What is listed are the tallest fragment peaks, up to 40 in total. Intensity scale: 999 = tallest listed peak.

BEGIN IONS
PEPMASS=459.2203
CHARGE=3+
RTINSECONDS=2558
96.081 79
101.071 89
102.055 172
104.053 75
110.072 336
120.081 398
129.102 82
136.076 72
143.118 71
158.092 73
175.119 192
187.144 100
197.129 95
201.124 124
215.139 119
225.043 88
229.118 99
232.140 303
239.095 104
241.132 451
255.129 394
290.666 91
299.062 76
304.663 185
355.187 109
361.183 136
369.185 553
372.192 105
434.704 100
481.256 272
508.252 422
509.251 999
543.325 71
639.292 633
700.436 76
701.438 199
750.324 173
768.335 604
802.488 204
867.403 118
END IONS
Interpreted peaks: 96.081 -> a1, 102.055 -> immonium E, 104.053 -> immonium M, 110.072 -> immonium H, 120.081 -> immonium F, 158.092 -> y1-NH3, 175.119 -> y1, 197.129 -> a2, 201.124 -> internal VE-CO, 229.118 -> internal VE, 232.140 -> y2, 255.129 -> b4++, 304.663 -> b5++, 361.183 -> y3, 369.185 -> b6++, 372.192 -> b3, 434.704 -> b7++, 481.256 -> a4, 508.252 -> y4, 509.251 -> b4, 639.292 -> y5, 750.324 -> y6-H2O, 768.335 -> y6, 867.403 -> y7
Shortlist:
1) (+26.02)-PTFHVEMFEGR 0.85
Modified residues: an acetaldehyde adduct on the N-terminus
Calculated mass: 1374.6391 Da
Precursor mass error: +0.0 ppm
Explained intensity: 77%
Observed mass: 1374.639 Da

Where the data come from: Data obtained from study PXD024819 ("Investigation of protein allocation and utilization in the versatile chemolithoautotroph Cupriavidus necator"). Sampled organism(s): Cupriavidus necator H16. Recorded for this sample: strain: H16 (DSM 428); genome: GCA_000009285.2; material: whole cells; setting: chemostat steady state; medium: minimal medium, ammonium limitation (fructose carbon source); dilution rate: 0.25 per hour. The proteins were cleaved with trypsin. Precursors were fragmented using HCD; instrument: Q Exactive HF.